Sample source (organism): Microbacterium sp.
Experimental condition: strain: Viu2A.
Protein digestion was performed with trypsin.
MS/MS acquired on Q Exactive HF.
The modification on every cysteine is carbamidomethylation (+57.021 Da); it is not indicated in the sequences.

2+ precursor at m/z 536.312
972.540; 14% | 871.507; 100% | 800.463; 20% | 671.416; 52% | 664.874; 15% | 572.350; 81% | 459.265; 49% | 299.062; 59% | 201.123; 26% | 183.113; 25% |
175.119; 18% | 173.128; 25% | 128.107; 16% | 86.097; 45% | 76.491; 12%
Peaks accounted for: 175.119 y1 | 459.265 y4 | 572.350 y5 | 671.416 y6 | 800.463 y7 | 871.507 y8 | 972.540 y9 | 201.123 b2 | 183.113 b2-H2O | 173.128 a2 | 86.097 imm L/I
Best candidate: VTAEVIGNLR (99%)
Chemical formula: C46H82N14O15
Theoretical neutral mass: 1070.6084 Da
Matched intensity: 82%
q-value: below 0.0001